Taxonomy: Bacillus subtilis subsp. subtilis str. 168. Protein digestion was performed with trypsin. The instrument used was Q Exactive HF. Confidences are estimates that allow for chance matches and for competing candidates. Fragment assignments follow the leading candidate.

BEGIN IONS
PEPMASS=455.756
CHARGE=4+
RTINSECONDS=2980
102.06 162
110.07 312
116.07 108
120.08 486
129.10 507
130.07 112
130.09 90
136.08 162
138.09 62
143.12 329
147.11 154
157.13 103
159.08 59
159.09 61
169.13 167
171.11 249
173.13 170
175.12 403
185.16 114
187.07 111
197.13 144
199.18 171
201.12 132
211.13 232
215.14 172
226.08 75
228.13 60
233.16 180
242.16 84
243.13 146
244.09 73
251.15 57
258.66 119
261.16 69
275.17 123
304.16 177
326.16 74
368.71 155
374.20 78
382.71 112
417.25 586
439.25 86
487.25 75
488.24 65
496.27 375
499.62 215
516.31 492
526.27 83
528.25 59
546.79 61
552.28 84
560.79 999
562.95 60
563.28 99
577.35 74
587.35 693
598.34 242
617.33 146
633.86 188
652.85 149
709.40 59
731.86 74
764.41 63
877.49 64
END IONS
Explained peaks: [(175.12, "y1"), (304.16, "y2"), (417.25, "y3"), (516.31, "y4"), (258.66, "y4(2+)"), (587.35, "y5"), (326.16, "b6(2+)"), (764.41, "b7"), (382.71, "b7(2+)"), (877.49, "b8"), (439.25, "b8(2+)"), (496.27, "b9(2+)"), (560.79, "b10(2+)"), (374.20, "b10(3+)"), (617.33, "b11(2+)"), (652.85, "b12(2+)"), (552.28, "b10-17(2+)"), (143.12, "int. GI-28"), (171.11, "int. GI"), (215.14, "int. EL-28"), (226.08, "int. NE-18"), (228.13, "int. IN"), (243.13, "int. EL"), (244.09, "int. NE"), (102.06, "imm E"), (110.07, "imm H")]
What it could be:
#1 KAEQHGIINELAVLER | 0.99
Mods: none | Formula: C79H134N24O25 | Monoisotopic mass: 1818.9952 Da | Intensity explained: 55% | Cleavages seen: 10 of 15 | Protein match: Uncharacterized protein YfhH (yfhH, O31576) | Organism: Bacillus subtilis | Order not shown by the fragments: K1-G6